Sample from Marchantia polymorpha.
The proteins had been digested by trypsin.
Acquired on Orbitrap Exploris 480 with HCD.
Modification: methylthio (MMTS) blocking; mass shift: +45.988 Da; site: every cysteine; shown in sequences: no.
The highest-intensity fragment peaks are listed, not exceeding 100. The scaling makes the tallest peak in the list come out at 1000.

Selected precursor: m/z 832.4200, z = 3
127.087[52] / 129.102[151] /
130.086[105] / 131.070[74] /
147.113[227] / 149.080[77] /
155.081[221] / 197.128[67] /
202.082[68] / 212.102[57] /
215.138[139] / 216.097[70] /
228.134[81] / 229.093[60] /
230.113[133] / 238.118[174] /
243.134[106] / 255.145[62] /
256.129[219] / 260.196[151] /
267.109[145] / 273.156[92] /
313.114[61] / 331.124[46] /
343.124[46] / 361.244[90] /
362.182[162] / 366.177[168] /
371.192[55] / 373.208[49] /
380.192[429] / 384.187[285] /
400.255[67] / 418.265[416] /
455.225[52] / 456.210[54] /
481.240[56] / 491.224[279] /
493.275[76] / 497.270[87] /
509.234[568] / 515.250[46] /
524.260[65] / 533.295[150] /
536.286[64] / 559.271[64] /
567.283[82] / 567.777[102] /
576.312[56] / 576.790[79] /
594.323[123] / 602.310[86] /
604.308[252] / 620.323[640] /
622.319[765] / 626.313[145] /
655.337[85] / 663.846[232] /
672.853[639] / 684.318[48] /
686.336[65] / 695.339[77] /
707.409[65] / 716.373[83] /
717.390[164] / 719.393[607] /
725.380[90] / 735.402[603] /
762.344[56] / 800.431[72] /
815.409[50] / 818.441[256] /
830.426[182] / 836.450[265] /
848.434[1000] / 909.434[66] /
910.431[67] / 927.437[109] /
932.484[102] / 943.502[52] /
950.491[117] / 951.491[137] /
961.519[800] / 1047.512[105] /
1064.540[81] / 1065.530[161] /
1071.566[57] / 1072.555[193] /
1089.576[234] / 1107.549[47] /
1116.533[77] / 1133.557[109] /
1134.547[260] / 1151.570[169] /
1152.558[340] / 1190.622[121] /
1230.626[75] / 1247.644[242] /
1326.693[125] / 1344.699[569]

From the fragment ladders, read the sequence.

For precursor m/z 832.4200 and charge 3+: neutral mass 2494.238 Da.

The y-ion series, read from the C-terminus, with a start of 19.018 (water plus a proton):
y1 147.113: +128.095 = K
y2 260.196: +113.083 = L/I
y3 361.244: +101.048 = T
y4 418.265: +57.021 = G
y5 533.295: +115.030 = D
y6 620.323: +87.028 = S
y7 719.393: +99.070 = V
y8 848.434: +129.041 = E
y9 961.519: +113.085 = L/I
y10 1089.576: +128.057 = Q
y11 1190.622: +101.046 = T
y12 1247.644: +57.022 = G
y13 1344.699: +97.055 = P
The gap from the last y ion to the whole peptide (MH+) is 1150.55, which corresponds to a stretch of undetermined residues

From the N-terminus, the b series, with one proton (1.007) as its origin:
b2 243.134: +242.127 = a gap that fits E + L/I, or K + N (order open)
b3 380.192: +137.058 = H
b4 509.234: +129.042 = E
b5 622.319: +113.085 = L/I
b6 735.402: +113.083 = L/I
b7 836.450: +101.048 = T
b8 950.491: +114.041 = N
b9 1064.540: +114.049 = N
b10 1151.570: +87.030 = S

From these steps alone: <242.127>HELLTNNSPGTQLEVSDGTLK. Leu and Ile weigh the same, so both are written L.

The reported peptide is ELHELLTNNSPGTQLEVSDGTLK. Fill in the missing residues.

EL accounts for the 242.127 gap (calc. 242.127).
Peptide mass: 2494.255 Da (calculated).

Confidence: near certain, 99%
Matched peaks:
PG-CO internal: 127.087
y1-H2O: 129.102
y1-NH3: 130.086
y1: 147.113
PG internal: 155.081
NS internal: 202.082
TQ-H2O internal: 212.102
a2: 215.138
TN internal: 216.097
NN internal: 229.093
TQ internal: 230.113
PGT-H2O internal: 238.118
b2: 243.134
PGT internal: 256.129
y2: 260.196
HE internal: 267.109
y3: 361.244
b3-H2O: 362.182
QLE internal: 371.192
b3: 380.192
PGTQ internal: 384.187
y4-H2O: 400.255
y4: 418.265
a4: 481.240
b4-H2O: 491.224
LHEL internal: 493.275
PGTQL internal: 497.270
b4: 509.234
b9-NH3 2+: 524.260
y5: 533.295
y10-H2O 2+: 536.286
b10-H2O 2+: 567.283
b10-NH3 2+: 567.777
a5: 594.323
y6-H2O: 602.310
b5-H2O: 604.308
y6: 620.323
b5: 622.319
PGTQLE internal: 626.313
y13-H2O 2+: 663.846
y13 2+: 672.853
b13-NH3 2+: 695.339
a6: 707.409
y14 2+: 716.373
b6-H2O: 717.390
y7: 719.393
b6: 735.402
b15-H2O 2+: 815.409
b7-H2O: 818.441
b7: 836.450
y8: 848.434
b8-H2O: 932.484
y9-H2O: 943.502
b8: 950.491
b8 isotope: 951.491
y9: 961.519
b9-NH3: 1047.512
b9: 1064.540
y10-H2O: 1071.566
y10-NH3: 1072.555
y10: 1089.576
b10-H2O: 1133.557
b10-NH3: 1134.547
b10: 1151.570
y11: 1190.622
y12: 1247.644
y13-H2O: 1326.693
y13: 1344.699